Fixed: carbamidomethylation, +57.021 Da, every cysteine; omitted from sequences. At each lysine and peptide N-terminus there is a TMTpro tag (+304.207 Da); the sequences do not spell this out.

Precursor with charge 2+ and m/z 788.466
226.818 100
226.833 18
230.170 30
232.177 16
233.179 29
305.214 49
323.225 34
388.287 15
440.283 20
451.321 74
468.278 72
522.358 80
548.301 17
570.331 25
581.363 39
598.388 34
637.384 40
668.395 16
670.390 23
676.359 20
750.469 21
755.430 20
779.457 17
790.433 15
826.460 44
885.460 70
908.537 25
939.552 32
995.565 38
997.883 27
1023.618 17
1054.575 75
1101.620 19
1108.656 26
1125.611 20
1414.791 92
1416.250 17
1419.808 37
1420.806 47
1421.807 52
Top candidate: YLSSAIDAK [99%]
Elemental formula: C59[13C]14H120N12[15N]4O21; Share of listed intensity explained: 48%; Source protein: 3-dehydroquinate synthase C-terminal domain-containing protein (Bd3496, Q6MHP4); Location: 18-26; Neutral mass: 1574.917 Da; Order not fixed by the main ion series: none
Assigned peaks: 305.21 whole tag, 440.28 a1, 451.32 y1, 468.28 b1, 522.36 y2, 581.36 b2, 637.38 y3, 668.40 b3, 750.47 y4, 755.43 b4, 779.46 precursor-18(2+), 826.46 b5, 908.54 y6, 939.55 b6, 995.57 y7, 1054.58 b7, 1108.66 y8, 1125.61 b8

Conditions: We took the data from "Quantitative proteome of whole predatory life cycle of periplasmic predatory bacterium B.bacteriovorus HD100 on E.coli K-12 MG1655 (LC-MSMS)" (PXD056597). The analysed material came from Bdellovibrio bacteriovorus HD100. Experimental condition: strain: HD100 and K-12 MG1655; material: cell pellet; genotype: wild type; medium: Ca/HEPES buffer. For digestion, trypsin was used. The instrument used was Orbitrap Fusion Lumos.